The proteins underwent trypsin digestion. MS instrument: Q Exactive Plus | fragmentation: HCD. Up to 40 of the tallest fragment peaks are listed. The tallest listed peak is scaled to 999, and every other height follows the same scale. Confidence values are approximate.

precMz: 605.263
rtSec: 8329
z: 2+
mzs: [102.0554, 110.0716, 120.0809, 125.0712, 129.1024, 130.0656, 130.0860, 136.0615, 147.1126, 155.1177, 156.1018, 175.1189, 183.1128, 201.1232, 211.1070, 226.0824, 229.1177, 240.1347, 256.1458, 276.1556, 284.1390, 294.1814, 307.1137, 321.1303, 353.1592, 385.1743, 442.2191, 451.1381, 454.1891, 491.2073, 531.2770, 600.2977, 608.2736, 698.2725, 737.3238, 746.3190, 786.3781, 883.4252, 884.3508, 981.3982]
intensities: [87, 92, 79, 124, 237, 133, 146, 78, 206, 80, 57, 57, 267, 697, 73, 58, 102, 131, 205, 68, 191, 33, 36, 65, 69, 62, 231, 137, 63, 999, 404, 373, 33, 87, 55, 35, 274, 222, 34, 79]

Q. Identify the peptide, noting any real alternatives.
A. EVPWS[+79.9663]PSAEK - almost certain

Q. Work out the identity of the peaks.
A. a1 102.0554, y1-H2O 129.1024, y1-NH3 130.0860, y1 147.1126, a2 201.1232, b2-H2O 211.1070, b2 229.1177, int. PW-CO 256.1458, y2 276.1556, int. PW 284.1390, int. PSAE 385.1743, y8-H3PO4^2 442.2191, int. PWS[+79.9663] 451.1381, y8^2 491.2073, y5 531.2770, y6-H3PO4 600.2977, y6 698.2725, y7-H3PO4 786.3781, y8-H3PO4 883.4252, y7 884.3508, y8 981.3982

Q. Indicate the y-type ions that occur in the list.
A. y1, y2, y5, y6, y7 and y8.